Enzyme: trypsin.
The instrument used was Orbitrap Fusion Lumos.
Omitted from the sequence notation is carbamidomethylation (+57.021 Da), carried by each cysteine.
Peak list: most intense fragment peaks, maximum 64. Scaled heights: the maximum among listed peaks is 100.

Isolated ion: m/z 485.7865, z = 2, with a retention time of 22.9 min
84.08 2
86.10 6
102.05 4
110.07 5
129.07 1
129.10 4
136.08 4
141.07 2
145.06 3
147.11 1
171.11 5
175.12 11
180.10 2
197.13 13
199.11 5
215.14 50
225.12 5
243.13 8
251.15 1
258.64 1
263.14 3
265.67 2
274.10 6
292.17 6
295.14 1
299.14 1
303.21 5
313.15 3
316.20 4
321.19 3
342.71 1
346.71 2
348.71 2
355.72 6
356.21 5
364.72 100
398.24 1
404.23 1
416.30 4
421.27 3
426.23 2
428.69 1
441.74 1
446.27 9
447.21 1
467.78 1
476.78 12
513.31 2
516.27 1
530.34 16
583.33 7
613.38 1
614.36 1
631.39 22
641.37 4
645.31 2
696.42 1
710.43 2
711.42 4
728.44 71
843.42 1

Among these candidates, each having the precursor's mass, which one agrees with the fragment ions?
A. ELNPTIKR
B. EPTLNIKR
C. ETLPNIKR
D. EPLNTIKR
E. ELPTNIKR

E

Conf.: high, 99%
Marked peaks: y1 at 175.12, y2 at 303.21, y3 at 416.30, y4 at 530.34, y4^2+ at 265.67, y5 at 631.39, y5^2+ at 316.20, y6 at 728.44, y6^2+ at 364.72, y7^2+ at 421.27, b2 at 243.13, y4-17 at 513.31, y5-18 at 613.38, y5-17 at 614.36, y6-18 at 710.43, y6-17 at 711.42, y6-18^2+ at 355.72, y6-17^2+ at 356.21, b2-18 at 225.12, a1 at 102.05, a2 at 215.14, precursor-18^2+ at 476.78, internal PT-28 at 171.11, internal PT at 199.11, internal PTN-18 at 295.14, internal PTN at 313.15, internal LPTN at 426.23, imm. K-17 at 84.08, imm. L/I at 86.10